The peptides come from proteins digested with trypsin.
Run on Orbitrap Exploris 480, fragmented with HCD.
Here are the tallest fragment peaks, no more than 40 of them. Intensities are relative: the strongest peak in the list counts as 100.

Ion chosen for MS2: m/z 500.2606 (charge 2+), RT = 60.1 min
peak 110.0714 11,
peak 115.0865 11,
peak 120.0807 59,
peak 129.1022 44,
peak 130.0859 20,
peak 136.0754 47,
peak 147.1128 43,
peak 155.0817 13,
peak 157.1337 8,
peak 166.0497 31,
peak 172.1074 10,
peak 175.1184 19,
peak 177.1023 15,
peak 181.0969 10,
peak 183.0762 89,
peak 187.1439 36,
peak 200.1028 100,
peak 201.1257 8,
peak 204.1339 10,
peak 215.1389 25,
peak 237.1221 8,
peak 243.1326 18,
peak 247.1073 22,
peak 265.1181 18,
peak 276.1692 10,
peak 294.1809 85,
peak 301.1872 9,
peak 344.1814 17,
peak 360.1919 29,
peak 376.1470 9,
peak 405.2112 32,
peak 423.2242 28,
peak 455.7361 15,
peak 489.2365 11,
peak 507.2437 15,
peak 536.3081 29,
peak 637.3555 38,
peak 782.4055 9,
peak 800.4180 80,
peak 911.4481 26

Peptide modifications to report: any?
None.

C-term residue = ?
K, that is, lysine.

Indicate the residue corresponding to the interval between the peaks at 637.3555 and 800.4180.
The gap amounts to 163.0625; the matching residue is tyrosine (Y) at residue mass 163.0633.

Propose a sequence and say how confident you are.
AQYTLEFK [99%]

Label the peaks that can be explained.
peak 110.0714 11 [?],
peak 115.0865 11 [?],
peak 120.0807 59 [imm(F)],
peak 129.1022 44 [y1-18],
peak 130.0859 20 [y1-17],
peak 136.0754 47 [imm(Y)],
peak 147.1128 43 [y1],
peak 155.0817 13 [?],
peak 157.1337 8 [?],
peak 166.0497 31 [?],
peak 172.1074 10 [a2],
peak 175.1184 19 [?],
peak 177.1023 15 [?],
peak 181.0969 10 [?],
peak 183.0762 89 [b2-17],
peak 187.1439 36 [internal TL-28],
peak 200.1028 100 [b2],
peak 201.1257 8 [?],
peak 204.1339 10 [?],
peak 215.1389 25 [internal TL],
peak 237.1221 8 [internal YT-28],
peak 243.1326 18 [internal LE],
peak 247.1073 22 [internal YT-18],
peak 265.1181 18 [internal YT],
peak 276.1692 10 [y2-18],
peak 294.1809 85 [y2],
peak 301.1872 9 [?],
peak 344.1814 17 [internal TLE],
peak 360.1919 29 [?],
peak 376.1470 9 [?],
peak 405.2112 32 [y3-18],
peak 423.2242 28 [y3],
peak 455.7361 15 [y7-18^2],
peak 489.2365 11 [?],
peak 507.2437 15 [internal YTLE],
peak 536.3081 29 [y4],
peak 637.3555 38 [y5],
peak 782.4055 9 [y6-18],
peak 800.4180 80 [y6],
peak 911.4481 26 [y7-17]